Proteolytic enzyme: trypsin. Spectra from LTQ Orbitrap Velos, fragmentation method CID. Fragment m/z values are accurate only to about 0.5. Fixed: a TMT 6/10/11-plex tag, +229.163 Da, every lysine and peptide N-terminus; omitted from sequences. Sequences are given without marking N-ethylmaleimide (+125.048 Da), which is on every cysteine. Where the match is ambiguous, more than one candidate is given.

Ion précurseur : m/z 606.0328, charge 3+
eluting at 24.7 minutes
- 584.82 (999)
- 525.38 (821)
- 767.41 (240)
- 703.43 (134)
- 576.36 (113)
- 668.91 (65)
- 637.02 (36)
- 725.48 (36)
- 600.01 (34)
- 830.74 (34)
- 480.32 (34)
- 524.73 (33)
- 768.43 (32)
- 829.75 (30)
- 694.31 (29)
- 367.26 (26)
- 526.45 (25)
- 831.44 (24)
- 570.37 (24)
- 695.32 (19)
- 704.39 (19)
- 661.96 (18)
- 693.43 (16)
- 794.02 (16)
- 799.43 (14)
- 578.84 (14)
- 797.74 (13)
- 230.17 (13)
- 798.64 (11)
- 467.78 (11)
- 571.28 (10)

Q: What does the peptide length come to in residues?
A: It has 9 residues.

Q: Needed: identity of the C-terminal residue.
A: Lysine (K).

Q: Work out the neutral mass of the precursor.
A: (m/z − 1.00728) × 3 = 1815.077 Da.

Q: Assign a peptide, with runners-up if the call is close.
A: HLPKDPM[Oxidation]FK, 0.99

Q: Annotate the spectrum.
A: 367.26 b1; 480.32 b2; 525.38 b5²⁺; 668.91 y7²⁺; 725.48 y8²⁺; 767.41 y4; 768.43 y4 M+1

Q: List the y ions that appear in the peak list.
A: y4, y7 and y8.

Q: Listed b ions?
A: b1, b2 and b5.

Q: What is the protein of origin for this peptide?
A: Citrate synthase, mitochondrial (Cs, Q9CZU6), residues 367 to 375 (not unique: other genes encoding it, 1).

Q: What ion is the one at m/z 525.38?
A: The peak at m/z 525.38 belongs to b5²⁺, i.e. the first 5 residues (HLPKD), charge 2+.